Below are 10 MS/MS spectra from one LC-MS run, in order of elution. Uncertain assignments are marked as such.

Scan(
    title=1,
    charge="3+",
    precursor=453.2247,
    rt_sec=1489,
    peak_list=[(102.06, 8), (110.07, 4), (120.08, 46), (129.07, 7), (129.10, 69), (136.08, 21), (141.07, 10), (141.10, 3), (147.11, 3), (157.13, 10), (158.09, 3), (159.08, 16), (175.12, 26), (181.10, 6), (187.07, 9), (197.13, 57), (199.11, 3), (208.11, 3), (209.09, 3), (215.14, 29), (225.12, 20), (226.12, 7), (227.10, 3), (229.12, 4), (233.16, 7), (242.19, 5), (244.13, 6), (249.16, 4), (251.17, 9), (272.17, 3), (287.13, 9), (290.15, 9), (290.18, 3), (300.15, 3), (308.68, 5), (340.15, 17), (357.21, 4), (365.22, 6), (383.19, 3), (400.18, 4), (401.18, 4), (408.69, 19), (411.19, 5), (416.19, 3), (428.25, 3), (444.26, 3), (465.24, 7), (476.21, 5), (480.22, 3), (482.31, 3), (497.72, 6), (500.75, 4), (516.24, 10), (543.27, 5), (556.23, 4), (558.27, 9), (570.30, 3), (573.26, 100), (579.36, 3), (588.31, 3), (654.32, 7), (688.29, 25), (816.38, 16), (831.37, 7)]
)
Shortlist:
* ELDAIKDPE[Carbamidomethyl]DR (probable, 85%)
Monoisotopic mass: 1356.6521 Da
Precursor error: +0.1 ppm
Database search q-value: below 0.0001
Observed mass: 1356.652 Da
Ions assigned: a1+ = 102.06 | y1-NH3+ = 158.09 | int. DA-CO = 159.08 | y1+ = 175.12 | int. DA = 187.07 | a2+ = 215.14 | b2-H2O+ = 225.12 | int. LD = 229.12 | int. IK = 242.19 | int. KD = 244.13 | y4++ = 287.13 | y2+ = 290.15 | int. LDA = 300.15 | b3-H2O+ = 340.15 | int. IKD = 357.21 | y6-NH3++ = 400.18 | y6++ = 408.69 | b4-H2O+ = 411.19 | int. DAIK = 428.25 | y7++ = 465.24 | y3+ = 476.21 | y8++ = 500.75 | y4-NH3+ = 556.23 | y9++ = 558.27 | y4+ = 573.26 | y5+ = 688.29 | y6+ = 816.38

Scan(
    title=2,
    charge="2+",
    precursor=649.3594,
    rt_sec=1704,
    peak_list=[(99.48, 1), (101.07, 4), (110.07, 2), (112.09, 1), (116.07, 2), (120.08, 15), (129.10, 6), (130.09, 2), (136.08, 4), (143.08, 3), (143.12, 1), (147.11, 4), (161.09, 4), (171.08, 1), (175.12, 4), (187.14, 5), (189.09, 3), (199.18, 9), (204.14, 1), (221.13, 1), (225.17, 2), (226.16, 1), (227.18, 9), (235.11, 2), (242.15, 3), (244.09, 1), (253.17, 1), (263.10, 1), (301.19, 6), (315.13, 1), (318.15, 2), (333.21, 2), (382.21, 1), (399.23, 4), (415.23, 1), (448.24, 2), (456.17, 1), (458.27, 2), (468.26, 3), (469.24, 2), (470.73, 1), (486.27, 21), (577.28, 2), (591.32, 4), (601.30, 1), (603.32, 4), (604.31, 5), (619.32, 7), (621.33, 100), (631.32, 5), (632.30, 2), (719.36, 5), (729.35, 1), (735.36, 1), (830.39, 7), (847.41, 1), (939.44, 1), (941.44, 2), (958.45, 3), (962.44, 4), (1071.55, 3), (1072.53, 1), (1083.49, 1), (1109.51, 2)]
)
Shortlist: unknown
Observed mass: 1296.704 Da

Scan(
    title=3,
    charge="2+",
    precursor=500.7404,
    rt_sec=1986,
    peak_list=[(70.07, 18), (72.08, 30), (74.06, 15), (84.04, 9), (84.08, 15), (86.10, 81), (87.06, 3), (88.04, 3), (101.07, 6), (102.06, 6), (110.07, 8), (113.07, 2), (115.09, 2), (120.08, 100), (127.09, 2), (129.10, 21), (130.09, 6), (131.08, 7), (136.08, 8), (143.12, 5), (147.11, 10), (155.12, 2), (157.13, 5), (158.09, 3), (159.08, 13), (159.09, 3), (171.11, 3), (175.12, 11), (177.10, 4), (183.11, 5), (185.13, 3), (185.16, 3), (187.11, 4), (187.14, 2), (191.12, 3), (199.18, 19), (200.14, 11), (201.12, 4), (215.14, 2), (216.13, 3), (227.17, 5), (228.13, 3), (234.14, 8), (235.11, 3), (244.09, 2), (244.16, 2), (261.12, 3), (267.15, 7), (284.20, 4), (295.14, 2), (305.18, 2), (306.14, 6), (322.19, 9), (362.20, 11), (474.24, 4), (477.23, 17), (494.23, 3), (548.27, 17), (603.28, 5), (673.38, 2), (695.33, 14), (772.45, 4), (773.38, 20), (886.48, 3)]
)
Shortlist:
* TGFFAN[Deamidated]GASK (secure, 99%)
Monoisotopic mass: 999.4662 Da
Precursor error: +0.1 ppm
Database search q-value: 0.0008
Observed mass: 999.466 Da
Ions assigned: a1+ = 74.06 | K-NH3 immonium = 84.08 | F immonium = 120.08 | y1-H2O+ = 129.10 | y1-NH3+ = 130.09 | a2+ = 131.08 | y1+ = 147.11 | b2+ = 159.08 | y2-H2O+ = 216.13 | y2+ = 234.14 | int. AN[Deamidated]G = 244.09 | y3+ = 305.18 | b3+ = 306.14 | y4+ = 362.20 | y5+ = 477.23 | y6+ = 548.27 | y7+ = 695.33

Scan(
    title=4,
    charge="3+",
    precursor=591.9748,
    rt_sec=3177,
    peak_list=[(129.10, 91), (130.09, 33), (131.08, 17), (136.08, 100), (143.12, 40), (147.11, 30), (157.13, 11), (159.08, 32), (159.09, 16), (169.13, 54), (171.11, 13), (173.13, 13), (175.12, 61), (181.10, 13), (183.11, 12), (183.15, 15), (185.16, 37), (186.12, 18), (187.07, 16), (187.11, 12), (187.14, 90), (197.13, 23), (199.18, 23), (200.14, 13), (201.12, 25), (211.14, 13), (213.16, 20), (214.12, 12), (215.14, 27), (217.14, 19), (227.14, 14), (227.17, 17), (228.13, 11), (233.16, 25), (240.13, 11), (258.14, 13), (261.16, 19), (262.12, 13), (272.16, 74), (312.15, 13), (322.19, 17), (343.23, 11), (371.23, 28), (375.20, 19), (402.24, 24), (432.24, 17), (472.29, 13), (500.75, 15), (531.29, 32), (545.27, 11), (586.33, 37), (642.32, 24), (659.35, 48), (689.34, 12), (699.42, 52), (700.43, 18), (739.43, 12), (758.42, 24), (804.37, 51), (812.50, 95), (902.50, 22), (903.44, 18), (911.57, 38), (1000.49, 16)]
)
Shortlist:
* IFNVIGEPVDEQGEVK picked at isotope +1 (probable, 90%)
Monoisotopic mass: 1771.8992 Da
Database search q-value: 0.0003
Observed mass: 1772.903 Da (M+1 peak)
Ions assigned: y1-H2O+ = 129.10 | y1-NH3+ = 130.09 | y1+ = 147.11 | a2+ = 233.16 | b2+ = 261.16 | b3+ = 375.20 | y4+ = 432.24 | y9++ = 500.75 | y6+ = 689.34 | y7+ = 804.37 | y8+ = 903.44 | y9+ = 1000.49

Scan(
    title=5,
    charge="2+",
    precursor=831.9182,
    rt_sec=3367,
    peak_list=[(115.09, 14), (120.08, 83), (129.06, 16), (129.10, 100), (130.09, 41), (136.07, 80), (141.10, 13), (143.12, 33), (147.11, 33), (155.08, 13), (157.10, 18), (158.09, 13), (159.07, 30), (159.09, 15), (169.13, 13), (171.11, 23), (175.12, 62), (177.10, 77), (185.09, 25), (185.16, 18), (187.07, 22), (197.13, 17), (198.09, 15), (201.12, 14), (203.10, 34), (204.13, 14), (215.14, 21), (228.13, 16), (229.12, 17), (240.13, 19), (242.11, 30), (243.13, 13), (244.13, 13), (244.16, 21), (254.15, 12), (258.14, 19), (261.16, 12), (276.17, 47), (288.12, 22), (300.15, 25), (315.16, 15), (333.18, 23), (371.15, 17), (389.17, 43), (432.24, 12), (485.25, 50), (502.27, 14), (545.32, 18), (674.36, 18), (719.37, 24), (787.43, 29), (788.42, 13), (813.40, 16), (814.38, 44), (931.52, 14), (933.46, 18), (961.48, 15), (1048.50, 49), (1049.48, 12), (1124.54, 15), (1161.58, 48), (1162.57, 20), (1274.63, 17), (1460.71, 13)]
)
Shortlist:
* TTGEILDC[Carbamidomethyl]VELVE[Carbamidomethyl]K (favoured, 75%)
Observed mass: 1661.822 Da
Ions assigned: y1-H2O+ = 129.10 | y1-NH3+ = 130.09 | y1+ = 147.11 | b2-H2O+ = 185.09 | b2+ = 203.10 | b3-H2O+ = 242.11 | int. TGE = 288.12 | int. GEI = 300.15 | y2-H2O+ = 315.16 | y2+ = 333.18 | b4-H2O+ = 371.15 | b4+ = 389.17 | y3+ = 432.24 | y4+ = 545.32 | y5+ = 674.36 | y7+ = 933.46 | y8+ = 1048.50 | y9+ = 1161.58 | y12+ = 1460.71

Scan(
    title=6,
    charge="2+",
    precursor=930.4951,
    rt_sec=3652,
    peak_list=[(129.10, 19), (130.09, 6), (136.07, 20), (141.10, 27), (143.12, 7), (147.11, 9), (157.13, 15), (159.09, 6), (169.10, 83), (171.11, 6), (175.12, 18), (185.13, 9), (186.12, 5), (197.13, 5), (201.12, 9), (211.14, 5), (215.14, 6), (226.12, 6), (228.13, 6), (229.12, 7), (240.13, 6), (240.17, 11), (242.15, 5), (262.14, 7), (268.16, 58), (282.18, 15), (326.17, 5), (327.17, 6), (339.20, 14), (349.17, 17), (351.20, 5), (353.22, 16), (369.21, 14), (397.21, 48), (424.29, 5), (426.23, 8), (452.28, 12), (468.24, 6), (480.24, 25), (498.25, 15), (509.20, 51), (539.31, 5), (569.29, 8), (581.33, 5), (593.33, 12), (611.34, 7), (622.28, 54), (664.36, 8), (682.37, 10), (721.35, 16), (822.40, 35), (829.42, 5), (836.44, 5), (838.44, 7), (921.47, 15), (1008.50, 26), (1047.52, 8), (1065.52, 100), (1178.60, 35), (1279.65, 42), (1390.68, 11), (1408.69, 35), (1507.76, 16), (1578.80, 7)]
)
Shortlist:
* VLPAAETLGSVTVIC[Carbamidomethyl]SDK (favoured, 75%)
Observed mass: 1858.976 Da
Ions assigned: y1-H2O+ = 129.10 | y1-NH3+ = 130.09 | int. PA-CO = 141.10 | int. LG-CO = 143.12 | y1+ = 147.11 | int. PA = 169.10 | int. LG = 171.11 | int. TL-H2O = 197.13 | int. VT = 201.12 | int. LP = 211.14 | int. TL = 215.14 | int. PAA = 240.13 | y2+ = 262.14 | int. LPA = 282.18 | y3+ = 349.17 | int. LPAA = 353.22 | a5+ = 424.29 | b5+ = 452.28 | y4+ = 509.20 | b6+ = 581.33 | y5+ = 622.28 | b7-H2O+ = 664.36 | b7+ = 682.37 | y6+ = 721.35 | y7+ = 822.40 | y8+ = 921.47 | y9+ = 1008.50 | y10-H2O+ = 1047.52 | y10+ = 1065.52 | y11+ = 1178.60 | y12+ = 1279.65 | y13-H2O+ = 1390.68 | y13+ = 1408.69

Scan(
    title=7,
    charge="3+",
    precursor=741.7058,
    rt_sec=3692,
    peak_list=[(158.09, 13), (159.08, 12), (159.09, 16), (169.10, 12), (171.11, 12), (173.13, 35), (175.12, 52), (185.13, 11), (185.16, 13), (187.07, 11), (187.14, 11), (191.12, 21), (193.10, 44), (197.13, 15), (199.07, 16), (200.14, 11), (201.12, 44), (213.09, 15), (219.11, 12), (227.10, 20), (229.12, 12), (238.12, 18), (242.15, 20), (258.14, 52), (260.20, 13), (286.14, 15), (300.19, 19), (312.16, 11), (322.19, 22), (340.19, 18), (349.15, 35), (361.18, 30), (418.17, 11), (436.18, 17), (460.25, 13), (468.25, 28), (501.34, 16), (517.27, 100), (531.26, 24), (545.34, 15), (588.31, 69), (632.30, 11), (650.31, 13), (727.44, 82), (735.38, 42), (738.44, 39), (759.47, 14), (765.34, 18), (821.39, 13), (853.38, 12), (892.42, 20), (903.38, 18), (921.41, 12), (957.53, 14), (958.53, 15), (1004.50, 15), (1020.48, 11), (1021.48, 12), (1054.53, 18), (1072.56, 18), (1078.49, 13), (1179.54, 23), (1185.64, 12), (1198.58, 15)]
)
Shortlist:
* [Carbamidomethyl]-YQSLTDSSVLDTEPELQIK (favoured, 75%)
Observed mass: 2222.096 Da
Ions assigned: a1+ = 193.10 | y2+ = 260.20 | int. SVL = 300.19 | int. PEL = 340.19 | b2+ = 349.15 | b3-H2O+ = 418.17 | b3+ = 436.18 | int. PELQ = 468.25 | y4+ = 501.34 | b4-H2O+ = 531.26 | b5-H2O+ = 632.30 | b5+ = 650.31 | y6+ = 727.44 | b6+ = 765.34 | y8+ = 957.53 | y8+ M+1 = 958.53 | y9-H2O+ = 1054.53 | y9+ = 1072.56 | y10+ = 1185.64

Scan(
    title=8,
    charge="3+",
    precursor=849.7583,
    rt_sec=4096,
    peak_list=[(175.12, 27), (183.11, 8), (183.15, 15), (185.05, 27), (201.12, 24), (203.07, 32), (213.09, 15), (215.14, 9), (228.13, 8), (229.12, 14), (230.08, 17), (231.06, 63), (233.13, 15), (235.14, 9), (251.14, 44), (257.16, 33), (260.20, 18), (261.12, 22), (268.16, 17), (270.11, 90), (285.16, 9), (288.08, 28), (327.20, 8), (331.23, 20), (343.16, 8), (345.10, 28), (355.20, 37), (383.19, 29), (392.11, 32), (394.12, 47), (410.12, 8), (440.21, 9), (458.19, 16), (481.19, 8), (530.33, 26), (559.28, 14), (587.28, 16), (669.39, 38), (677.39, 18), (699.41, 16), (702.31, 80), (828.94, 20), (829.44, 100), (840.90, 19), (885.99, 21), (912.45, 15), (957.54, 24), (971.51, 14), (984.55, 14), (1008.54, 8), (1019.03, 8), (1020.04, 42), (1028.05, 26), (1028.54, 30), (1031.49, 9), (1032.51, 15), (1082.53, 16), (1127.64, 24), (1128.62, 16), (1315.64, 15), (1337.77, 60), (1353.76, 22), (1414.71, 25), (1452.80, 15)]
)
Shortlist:
* DGGDLVPTKQFEEVNDEVQDALK picked at isotope +1 (favoured, 65%)
Observed mass: 2546.253 Da (M+1 peak)
Ions assigned: b3+ = 230.08 | y2+ = 260.20 | y3+ = 331.23 | b4+ = 345.10 | b5+ = 458.19 | y9+ = 1031.49 | y9+ M+1 = 1032.51

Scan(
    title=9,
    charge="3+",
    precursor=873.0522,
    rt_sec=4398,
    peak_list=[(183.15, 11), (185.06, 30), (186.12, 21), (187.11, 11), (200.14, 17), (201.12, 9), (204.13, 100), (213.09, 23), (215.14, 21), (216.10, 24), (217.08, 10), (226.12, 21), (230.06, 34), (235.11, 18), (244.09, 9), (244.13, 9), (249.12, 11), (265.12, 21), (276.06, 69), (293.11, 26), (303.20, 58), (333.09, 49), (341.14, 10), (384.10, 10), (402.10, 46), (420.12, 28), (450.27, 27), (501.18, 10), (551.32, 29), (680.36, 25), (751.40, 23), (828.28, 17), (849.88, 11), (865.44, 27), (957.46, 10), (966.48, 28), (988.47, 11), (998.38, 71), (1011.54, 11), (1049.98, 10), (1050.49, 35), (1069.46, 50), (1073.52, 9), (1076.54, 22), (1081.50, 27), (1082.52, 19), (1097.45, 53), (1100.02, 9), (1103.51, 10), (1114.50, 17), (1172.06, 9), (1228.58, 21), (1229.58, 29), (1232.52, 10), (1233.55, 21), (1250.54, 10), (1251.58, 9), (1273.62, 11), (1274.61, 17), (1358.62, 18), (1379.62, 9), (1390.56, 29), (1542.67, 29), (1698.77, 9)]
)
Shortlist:
* C[Carbamidomethyl]DGSVADTLGVYEFDTNAETFVGK with a sodium ion in place of a proton (+21.982 Da); the site is not settled (probable, 90%)
Observed mass: 2616.135 Da
Ions assigned: y2-H2O+ = 186.12 | y2-NH3+ = 187.11 | y2+ = 204.13 | int. TL = 215.14 | int. TN = 216.10 | int. DT = 217.08 | int. GSV-H2O = 226.12 | int. GSV = 244.13 | int. TF = 249.12 | b2+ = 276.06 | y3+ = 303.20 | b3+ = 333.09 | b4-H2O+ = 402.10 | b4+ = 420.12 | y4+ = 450.27 | b5-H2O+ = 501.18 | y5+ = 551.32 | y6+ = 680.36 | y7+ = 751.40 | y15++ = 849.88 | y8+ = 865.44 | y9+ = 966.48 | y19++ = 1049.98 | y10+ = 1081.50 | y11+ = 1228.58 | y11+ M+1 = 1229.58 | y13+ = 1542.67 | y15+ = 1698.77

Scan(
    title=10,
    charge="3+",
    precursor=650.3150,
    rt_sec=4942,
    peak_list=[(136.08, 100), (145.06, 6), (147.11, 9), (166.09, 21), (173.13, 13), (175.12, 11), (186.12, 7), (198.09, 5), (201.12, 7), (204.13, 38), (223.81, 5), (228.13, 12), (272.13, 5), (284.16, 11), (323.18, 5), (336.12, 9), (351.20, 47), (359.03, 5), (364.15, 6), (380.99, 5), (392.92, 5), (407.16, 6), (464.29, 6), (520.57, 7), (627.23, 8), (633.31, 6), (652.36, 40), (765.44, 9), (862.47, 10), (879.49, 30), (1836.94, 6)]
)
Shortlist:
* N[Deamidated]GYYGADGASLNLSTLFGK (probable, 90%)
Monoisotopic mass: 1947.9214 Da
Precursor error: +0.9 ppm
Observed mass: 1947.923 Da
Ions assigned: Y immonium = 136.08 | a2+ = 145.06 | y1+ = 147.11 | int. SL-CO = 173.13 | y2-H2O+ = 186.12 | int. SL = 201.12 | y2+ = 204.13 | int. LN = 228.13 | b3+ = 336.12 | y3+ = 351.20 | b6+ = 627.23 | y6+ = 652.36 | y7+ = 765.44 | y8-NH3+ = 862.47 | y8+ = 879.49

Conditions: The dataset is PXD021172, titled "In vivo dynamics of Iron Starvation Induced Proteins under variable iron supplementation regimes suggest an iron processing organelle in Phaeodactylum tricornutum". Sample origin: Phaeodactylum tricornutum. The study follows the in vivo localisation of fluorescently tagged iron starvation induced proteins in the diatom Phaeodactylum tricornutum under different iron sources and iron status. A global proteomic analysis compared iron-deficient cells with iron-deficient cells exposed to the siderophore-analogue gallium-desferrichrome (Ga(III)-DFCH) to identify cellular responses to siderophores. Enzymatic digestion was performed using trypsin. Mass spectrometer: Q Exactive Plus.